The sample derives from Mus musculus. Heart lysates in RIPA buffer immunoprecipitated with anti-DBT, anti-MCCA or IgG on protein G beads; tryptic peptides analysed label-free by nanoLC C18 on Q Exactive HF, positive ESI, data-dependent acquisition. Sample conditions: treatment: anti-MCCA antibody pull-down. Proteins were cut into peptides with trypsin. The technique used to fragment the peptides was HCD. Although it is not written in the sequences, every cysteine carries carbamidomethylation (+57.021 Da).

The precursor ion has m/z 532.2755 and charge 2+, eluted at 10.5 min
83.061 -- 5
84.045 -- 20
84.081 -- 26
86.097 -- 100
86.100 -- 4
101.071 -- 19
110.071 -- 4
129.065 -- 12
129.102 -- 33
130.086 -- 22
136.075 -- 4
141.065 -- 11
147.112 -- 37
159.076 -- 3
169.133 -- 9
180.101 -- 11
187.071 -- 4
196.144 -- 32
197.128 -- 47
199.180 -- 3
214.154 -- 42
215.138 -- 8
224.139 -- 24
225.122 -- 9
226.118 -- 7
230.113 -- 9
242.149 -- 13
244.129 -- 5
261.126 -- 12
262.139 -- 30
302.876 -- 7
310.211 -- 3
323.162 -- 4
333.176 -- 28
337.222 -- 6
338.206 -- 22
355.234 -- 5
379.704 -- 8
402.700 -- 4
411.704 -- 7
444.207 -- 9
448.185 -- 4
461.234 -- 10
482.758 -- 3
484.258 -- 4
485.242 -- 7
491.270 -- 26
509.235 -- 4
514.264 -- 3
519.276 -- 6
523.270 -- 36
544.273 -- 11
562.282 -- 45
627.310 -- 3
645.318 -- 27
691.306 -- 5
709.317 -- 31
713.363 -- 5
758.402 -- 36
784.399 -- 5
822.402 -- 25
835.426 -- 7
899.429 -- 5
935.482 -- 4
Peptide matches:
#1 QLLM(+15.99)TQADK - 99%
Elemental formula: C44H78N12O16S | Explained intensity: 77% | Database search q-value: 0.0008 | Species: Mus musculus | Residues the ladder does not order: none
Peak labels: y1 147.112, y2 262.139, y3 333.176, y4 461.234, y5 562.282, y6 709.317, y7 822.402, y7++ 411.704, y8 935.482, b2 242.149, b3 355.234, y1-H2O 129.102, y1-NH3 130.086, y2-H2O 244.129, y4-NH3 444.207, y5-H2O 544.273, y6-CH4SO 645.318, y6-H2O 691.306, y7-CH4SO 758.402, y7-CH4SO++ 379.704, y7-H2O++ 402.700, b2-H2O 224.139, b2-NH3 225.122, b3-H2O 337.222, b3-NH3 338.206, b4-H2O 484.258, b4-NH3 485.242, b6-H2O 713.363, b7-H2O 784.399, b8-H2O 899.429, a1 101.071, a2 214.154, prec-H2O++ 523.270, internal AD-CO 159.076, internal AD 187.071, internal TQ 230.113, internal LM(+15.99) 261.126, internal M(+15.99)TQA 448.185, imm Q-NH3 84.045, imm K-NH3 84.081, imm L/I 86.097